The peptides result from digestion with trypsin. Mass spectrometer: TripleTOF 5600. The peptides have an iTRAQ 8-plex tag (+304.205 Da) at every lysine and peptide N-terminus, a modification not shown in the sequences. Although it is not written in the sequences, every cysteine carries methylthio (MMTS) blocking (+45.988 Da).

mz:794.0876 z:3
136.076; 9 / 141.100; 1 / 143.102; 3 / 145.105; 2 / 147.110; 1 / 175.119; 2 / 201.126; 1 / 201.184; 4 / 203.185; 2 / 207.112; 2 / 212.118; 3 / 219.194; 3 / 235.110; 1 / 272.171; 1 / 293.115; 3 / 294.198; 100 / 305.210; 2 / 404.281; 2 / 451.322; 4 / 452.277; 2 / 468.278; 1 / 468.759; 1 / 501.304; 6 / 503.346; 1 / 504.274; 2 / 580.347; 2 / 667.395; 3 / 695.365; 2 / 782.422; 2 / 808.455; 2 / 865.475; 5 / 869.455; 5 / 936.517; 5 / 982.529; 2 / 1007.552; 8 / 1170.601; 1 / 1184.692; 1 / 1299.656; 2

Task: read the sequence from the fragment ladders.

The neutral mass is 2379.241 Da for the 3+ precursor at m/z 794.0876.

Start at 19.018 (water plus a proton) and follow the y series from the C-terminus:
y1 451.322: +432.304 = K(+304.21)
y3 667.395: +216.073 = a gap (could be D + T, or E + S, in either order)
y4 782.422: +115.027 = D
y5 869.455: +87.033 = S
y6 982.529: +113.074 = L/I
MH+ minus the last y ion: 1397.72 = residues not identified by this step

Take a proton (1.007) as the start and read the b series from the N-terminus:
b1 452.277: +451.270 = F with the terminal +304.21
b2 580.347: +128.070 = Q
b3 695.365: +115.018 = D
b4 808.455: +113.090 = L/I
b5 865.475: +57.020 = G
b6 936.517: +71.042 = A
b7 1007.552: +71.035 = A
b8 1170.601: +163.049 = Y
b9 1299.656: +129.055 = E

b 1299.656 plus y 982.529 differs from the neutral mass plus two protons by 99.07 = V

Reading, N- to C-terminus: FQDLGAAYEVLSD[216.073 Da]K (unresolved stretches are given as masses). Any L could be I.

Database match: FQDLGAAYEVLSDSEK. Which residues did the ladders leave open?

SE accounts for the 216.073 gap (calc. 216.075).
Peptide mass: 2379.242 Da (calculated).

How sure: 99%
Annotated peaks: imm Y 136.08, y1 451.32, b1 452.28, b2 580.35, y3 667.40, b3 695.37, y4 782.42, b4 808.46, b5 865.48, y5 869.46, b6 936.52, y6 982.53, b7 1007.55, b8 1170.60, b9 1299.66